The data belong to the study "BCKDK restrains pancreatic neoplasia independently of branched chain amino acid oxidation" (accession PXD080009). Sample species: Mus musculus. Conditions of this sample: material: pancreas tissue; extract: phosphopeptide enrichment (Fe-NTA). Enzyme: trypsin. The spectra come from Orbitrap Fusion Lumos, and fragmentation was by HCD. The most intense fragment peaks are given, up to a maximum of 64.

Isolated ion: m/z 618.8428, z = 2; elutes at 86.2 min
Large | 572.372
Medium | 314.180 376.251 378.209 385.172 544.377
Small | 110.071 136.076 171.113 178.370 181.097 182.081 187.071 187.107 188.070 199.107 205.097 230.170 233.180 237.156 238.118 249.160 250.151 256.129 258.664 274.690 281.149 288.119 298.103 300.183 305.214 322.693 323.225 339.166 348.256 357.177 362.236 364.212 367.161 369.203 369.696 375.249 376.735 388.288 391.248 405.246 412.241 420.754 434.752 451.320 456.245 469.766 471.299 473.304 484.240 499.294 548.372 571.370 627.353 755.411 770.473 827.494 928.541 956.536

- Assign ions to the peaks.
  y1 +Y (182.081), y2 +V (281.149), b1 +[TMTpro]-A (376.251), b2 +P (473.304), b3 +V (572.372), b5 +PT (770.473), b6 +G (827.494), b7 +E (956.536), a1 (348.256), a3 (544.377), a7 (928.541), int(PTG-H2O) (238.118), int(PTG) (256.129), int(TGE) (288.119), int(PTGE) (385.172), int(PTGEV) (484.240), imm. Y (136.076), cleaved tag (305.214)

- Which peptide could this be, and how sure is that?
  [TMTpro]-APVPTGEVY
Probability correct: 99%

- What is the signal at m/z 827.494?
  The m/z 827.494 peak is b6, meaning the first 6 residues (APVPTG), charge 1+.

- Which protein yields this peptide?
  Calnexin (Canx, P35564), residues 63 to 71.

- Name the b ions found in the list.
  b1, b2, b3, b5, b6 and b7.